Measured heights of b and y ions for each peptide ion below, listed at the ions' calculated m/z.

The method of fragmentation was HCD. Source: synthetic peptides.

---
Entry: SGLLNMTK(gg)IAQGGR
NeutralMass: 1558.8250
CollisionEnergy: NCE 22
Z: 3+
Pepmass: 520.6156
mzs: [145.061, 175.119, 209.114, 232.140, 244.632, 258.145, 289.162, 301.174, 371.229, 417.220, 422.243, 472.767, 480.253, 485.272, 488.258, 536.795, 538.287, 572.313, 595.309, 601.342, 616.312, 636.342, 651.851, 708.393, 717.360, 736.904, 843.480, 944.527, 959.498, 1072.582, 1143.619]
intensities: [70, 20, 40, 50, 100, 539, 370, 100, 170, 749, 240, 320, 120, 90, 999, 80, 310, 110, 889, 430, 80, 40, 989, 170, 60, 90, 40, 40, 140, 50, 20]
ann: ["b2", "y1", "y4²⁺", "y2", "y5²⁺", "b3", "y3", "y6²⁺", "b4", "y4", "y7²⁺", "y8²⁺", "b8²⁺", "b5", "y5", "b9²⁺", "y9²⁺", "b10²⁺", "y10²⁺", "y6", "b6", "b11²⁺", "y11²⁺", "y12²⁺", "b7", "y13²⁺", "y7", "y8", "b8", "b9", "b10"]

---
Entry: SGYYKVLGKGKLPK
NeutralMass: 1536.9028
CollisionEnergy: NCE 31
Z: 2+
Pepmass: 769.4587
mzs: [147.113, 244.166, 308.124, 357.250, 471.187, 534.369, 542.366, 599.282, 615.900, 647.880, 697.432, 698.351, 727.482, 811.435, 840.567, 868.456, 939.635, 996.551, 1067.730, 1181.668, 1230.793, 1294.752]
intensities: [110, 999, 340, 160, 110, 80, 90, 40, 120, 210, 40, 270, 250, 160, 320, 60, 330, 90, 150, 110, 40, 340]
ann: ["y1", "y2", "b3", "y3", "b4", "y10²⁺", "y5", "b5", "y11²⁺", "b12²⁺", "y12²⁺", "b6", "y7", "b7", "y8", "b8", "y9", "b9", "y10", "b11", "y11", "b12"]

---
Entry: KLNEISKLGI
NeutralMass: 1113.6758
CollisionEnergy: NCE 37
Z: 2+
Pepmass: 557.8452
mzs: [132.102, 189.123, 242.186, 302.207, 356.229, 430.302, 463.787, 485.272, 492.298, 517.334, 598.356, 630.419, 685.388, 759.461, 813.483, 873.504, 926.567, 986.588]
intensities: [280, 599, 320, 160, 120, 440, 200, 240, 120, 719, 440, 200, 999, 80, 480, 280, 80, 120]
ann: ["y1", "y2", "b2", "y3", "b3", "y4", "b8²⁺", "b4", "b9²⁺", "y5", "b5", "y6", "b6", "y7", "b7", "y8", "b8", "y9"]

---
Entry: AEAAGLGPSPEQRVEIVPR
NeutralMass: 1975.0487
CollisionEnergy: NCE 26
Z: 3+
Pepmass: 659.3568
mzs: [201.087, 272.124, 343.161, 400.183, 484.324, 498.801, 513.267, 570.288, 611.849, 655.365, 703.891, 732.402, 788.944, 817.455, 852.973, 888.492]
intensities: [110, 150, 40, 50, 10, 20, 80, 50, 50, 20, 509, 999, 160, 430, 170, 150]
ann: ["b2", "b3", "b4", "b5", "y4", "y8²⁺", "b6", "b7", "y10²⁺", "y11²⁺", "y12²⁺", "y13²⁺", "y14²⁺", "y15²⁺", "y16²⁺", "y17²⁺"]

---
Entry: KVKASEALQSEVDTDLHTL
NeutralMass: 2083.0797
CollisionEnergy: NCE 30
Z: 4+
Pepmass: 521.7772
mzs: [132.102, 242.150, 370.208, 414.253, 478.282, 483.293, 521.798, 586.320, 598.320, 635.854, 693.367, 699.367, 714.414, 814.394, 827.499, 913.463]
intensities: [50, 20, 30, 20, 60, 20, 999, 90, 30, 10, 20, 50, 20, 90, 20, 30]
ann: ["y1", "y4²⁺", "y3", "b8²⁺", "b9²⁺", "y4", "b10²⁺", "b11²⁺", "y5", "b12²⁺", "b13²⁺", "y6", "b7", "y7", "b8", "y8"]

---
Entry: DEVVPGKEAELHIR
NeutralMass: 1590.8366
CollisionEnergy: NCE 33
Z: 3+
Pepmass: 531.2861
mzs: [175.119, 245.077, 269.677, 288.203, 344.145, 425.262, 443.214, 498.285, 526.796, 538.346, 575.322, 624.857, 667.389, 674.391, 725.383, 738.426, 867.468, 995.563, 1052.585, 1149.637]
intensities: [40, 480, 10, 30, 240, 50, 10, 80, 110, 60, 999, 160, 50, 20, 20, 120, 130, 10, 50, 30]
ann: ["y1", "b2", "y4²⁺", "y2", "b3", "y3", "b4", "y8²⁺", "y9²⁺", "y4", "y10²⁺", "y11²⁺", "y5", "y12²⁺", "b7", "y6", "y7", "y8", "y9", "y10"]

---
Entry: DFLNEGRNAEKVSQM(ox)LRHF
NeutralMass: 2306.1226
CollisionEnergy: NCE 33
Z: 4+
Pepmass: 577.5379
mzs: [166.086, 263.103, 303.145, 376.187, 459.246, 467.732, 517.266, 563.627, 572.330, 581.313, 606.641, 644.655, 645.835, 682.350, 719.366, 731.372, 738.375, 847.424, 909.457, 934.456, 966.479, 1033.525]
intensities: [281, 539, 112, 45, 45, 79, 67, 157, 90, 56, 157, 797, 22, 999, 45, 22, 22, 34, 22, 112, 22, 22]
ann: ["y1", "b2", "y2", "b3", "y3", "y7²⁺", "y8²⁺", "y14³⁺", "y4", "y9²⁺", "y15³⁺", "y16³⁺", "y10²⁺", "y17³⁺", "y5", "y18³⁺", "y12²⁺", "y6", "y15²⁺", "y7", "y16²⁺", "y8"]

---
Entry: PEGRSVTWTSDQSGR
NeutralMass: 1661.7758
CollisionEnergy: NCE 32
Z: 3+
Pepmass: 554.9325
mzs: [175.119, 227.103, 232.140, 281.633, 313.666, 319.172, 325.149, 364.190, 375.672, 440.225, 447.231, 457.230, 468.712, 507.754, 527.257, 562.258, 608.783, 626.326, 649.290, 718.847, 727.373, 750.338, 783.369, 913.453, 936.417, 1014.500, 1037.465]
intensities: [40, 60, 50, 10, 80, 170, 50, 150, 20, 70, 480, 150, 10, 30, 30, 360, 30, 180, 999, 430, 380, 809, 619, 220, 180, 30, 60]
ann: ["y1", "b2", "y2", "y5²⁺", "b6²⁺", "y3", "y6²⁺", "b7²⁺", "y7²⁺", "b4", "y4", "b8²⁺", "y8²⁺", "b9²⁺", "b5", "y5", "b11²⁺", "b6", "y6", "y13²⁺", "b7", "y7", "y14²⁺", "b8", "y8", "b9", "y9"]

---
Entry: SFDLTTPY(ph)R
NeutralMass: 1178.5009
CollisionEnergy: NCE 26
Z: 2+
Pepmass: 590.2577
mzs: [175.119, 235.108, 350.135, 359.152, 463.219, 515.201, 564.266, 616.249, 665.314, 717.297, 830.381, 945.408]
intensities: [20, 320, 959, 10, 110, 569, 90, 709, 20, 999, 290, 619]
ann: ["y1", "b2", "b3", "y5²⁺", "b4", "y3", "b5", "y4", "b6", "y5", "y6", "y7"]

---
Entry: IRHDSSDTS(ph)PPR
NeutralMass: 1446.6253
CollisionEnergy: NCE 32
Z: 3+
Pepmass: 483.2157
mzs: [175.119, 185.116, 204.129, 261.643, 270.192, 272.172, 305.159, 348.675, 369.224, 406.188, 407.251, 522.278, 536.223, 609.310, 696.342, 752.297, 811.369]
intensities: [320, 100, 110, 809, 120, 190, 599, 130, 999, 939, 140, 460, 120, 160, 150, 120, 390]
ann: ["y1", "y3²⁺", "b3²⁺", "b4²⁺", "b2", "y2", "b5²⁺", "b6²⁺", "y3", "b7²⁺", "b3", "b4", "y4", "b5", "b6", "y6", "b7"]